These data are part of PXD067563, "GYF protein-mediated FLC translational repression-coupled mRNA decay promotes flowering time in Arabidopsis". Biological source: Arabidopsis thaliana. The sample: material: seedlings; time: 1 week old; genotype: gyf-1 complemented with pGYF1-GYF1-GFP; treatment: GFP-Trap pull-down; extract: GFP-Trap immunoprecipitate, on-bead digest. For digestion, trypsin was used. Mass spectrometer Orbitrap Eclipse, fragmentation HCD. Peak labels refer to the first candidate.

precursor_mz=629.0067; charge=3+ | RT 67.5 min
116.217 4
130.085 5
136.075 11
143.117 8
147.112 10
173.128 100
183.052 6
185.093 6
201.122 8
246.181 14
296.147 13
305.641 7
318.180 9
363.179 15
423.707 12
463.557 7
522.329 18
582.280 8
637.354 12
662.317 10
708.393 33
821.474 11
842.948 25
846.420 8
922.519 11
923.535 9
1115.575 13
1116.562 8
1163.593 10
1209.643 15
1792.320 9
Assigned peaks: 173.128 [a2], 708.393 [y6], 842.948 [y16++], 522.329 [y4], 363.179 [int PAGH], 1209.643 [y11], 246.181 [y2], 637.354 [y5], 136.075 [Imm-Y], 821.474 [y7], 922.519 [y8], 147.112 [y1], 201.122 [b2], 130.085 [y1-NH3]
Potential peptides:
* SLPAGHLDATTLADYLVK, almost certain
PTMs: none
Backbone bonds with an ion: 9 of 17
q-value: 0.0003
Precursor neutral mass: 1883.998 Da